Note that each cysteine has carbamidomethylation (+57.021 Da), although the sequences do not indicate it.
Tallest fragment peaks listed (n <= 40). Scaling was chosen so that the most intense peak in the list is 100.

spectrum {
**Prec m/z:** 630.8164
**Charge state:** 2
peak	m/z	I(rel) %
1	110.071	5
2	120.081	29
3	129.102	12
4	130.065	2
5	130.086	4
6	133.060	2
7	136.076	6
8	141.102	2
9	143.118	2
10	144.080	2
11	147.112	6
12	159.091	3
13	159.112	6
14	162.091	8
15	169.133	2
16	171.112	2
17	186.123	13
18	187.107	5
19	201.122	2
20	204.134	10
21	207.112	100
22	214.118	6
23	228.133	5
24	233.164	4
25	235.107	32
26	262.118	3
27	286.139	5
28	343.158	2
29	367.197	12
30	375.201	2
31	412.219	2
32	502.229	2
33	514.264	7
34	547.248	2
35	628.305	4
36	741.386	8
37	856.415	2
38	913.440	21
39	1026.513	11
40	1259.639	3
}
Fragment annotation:
120.081	Imm-F
129.102	y1-H2O
130.086	y1-NH3
136.076	Imm-Y
143.118	int(LG-CO)
147.112	y1
171.112	int(LG)
186.123	y2-H2O
187.107	y2-NH3
204.134	y2
207.112	a2
228.133	int(LN)
235.107	b2
262.118	int(NF)
286.139	int(LGD)
343.158	int(DLN)
367.197	y3
375.201	int(LNF)
502.229	b5-H2O
514.264	y4
628.305	y5
741.386	y6
856.415	y7
913.440	y8
1026.513	y9
Candidates, best first:
#1 SFLGDLNFYGK, 0.99
PTMs: none
Calculated monoisotopic mass: 1259.6186 Da
Explained intensity: 86%
Cleavages seen: 9 of 10
Source protein: methylmalonate-semialdehyde dehydrogenase (CoA acylating) (DASC09_012000, A0AAV5QHM7)
Neutral mass: 1259.618 Da
Cleavage: one end was not made by the enzyme
Residues the ladder does not order: S1-F2

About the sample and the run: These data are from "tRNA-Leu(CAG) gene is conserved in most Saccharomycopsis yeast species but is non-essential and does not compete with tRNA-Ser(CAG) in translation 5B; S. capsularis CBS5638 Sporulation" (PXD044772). In terms of species, the sample is from Saccharomycopsis capsularis. Experimental condition: strain: CBS5638; material: cells; treatment: sporulation; time: 24 days; medium: YM agar. The digestion used trypsin. The instrument was Q Exactive. The software merged each recognised isotope cluster into one peak at charge 1.